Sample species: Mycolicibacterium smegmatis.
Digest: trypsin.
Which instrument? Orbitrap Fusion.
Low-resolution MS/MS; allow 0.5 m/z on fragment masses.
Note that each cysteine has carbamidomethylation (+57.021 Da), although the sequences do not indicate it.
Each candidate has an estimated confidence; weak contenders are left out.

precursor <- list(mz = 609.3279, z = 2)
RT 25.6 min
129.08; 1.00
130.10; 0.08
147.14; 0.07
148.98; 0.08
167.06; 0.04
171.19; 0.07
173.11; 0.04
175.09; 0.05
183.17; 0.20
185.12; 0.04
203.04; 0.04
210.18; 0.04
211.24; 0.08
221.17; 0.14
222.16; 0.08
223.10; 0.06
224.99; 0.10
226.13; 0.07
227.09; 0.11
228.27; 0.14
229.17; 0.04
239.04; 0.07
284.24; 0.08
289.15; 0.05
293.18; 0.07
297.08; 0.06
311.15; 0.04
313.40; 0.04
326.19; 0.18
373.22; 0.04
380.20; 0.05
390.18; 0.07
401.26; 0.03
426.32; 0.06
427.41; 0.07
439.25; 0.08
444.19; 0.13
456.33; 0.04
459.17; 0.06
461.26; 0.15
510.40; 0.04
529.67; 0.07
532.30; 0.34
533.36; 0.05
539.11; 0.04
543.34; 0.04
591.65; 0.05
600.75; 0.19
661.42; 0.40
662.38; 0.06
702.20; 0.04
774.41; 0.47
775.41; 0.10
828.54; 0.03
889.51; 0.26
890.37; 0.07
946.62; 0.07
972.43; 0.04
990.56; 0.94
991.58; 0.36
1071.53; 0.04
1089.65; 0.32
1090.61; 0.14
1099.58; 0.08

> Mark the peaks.
y10 = 990.56, y8 = 774.41, y7 = 661.42, y10 M+1 = 991.58, y6 = 532.30, y11 = 1089.65, y9 = 889.51, y5 = 461.26, y11 M+1 = 1090.61, b2 = 228.27, b4 = 444.19, y8 M+1 = 775.41, b2-NH3 = 211.24, b4-NH3 = 427.41, y4 = 390.18, y9 M+1 = 890.37, b4-H2O = 426.32, y7 M+1 = 662.38, y6 M+1 = 533.36, y3 = 289.15, y1 = 175.09, y11-H2O = 1071.53, b2-H2O = 210.18, y4-NH3 = 373.22, b8 = 828.54

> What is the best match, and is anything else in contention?
KVTDLEAATGGR
Match confidence: almost certain, 99%
Other contenders: none found

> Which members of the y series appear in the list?
y1, y3, y4, y5, y6, y7, y8, y9, y10 and y11.

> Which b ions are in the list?
b2, b4 and b8.

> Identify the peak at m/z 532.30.
The peak at m/z 532.30 belongs to y6, i.e. the last 6 residues (AATGGR), charge 1+.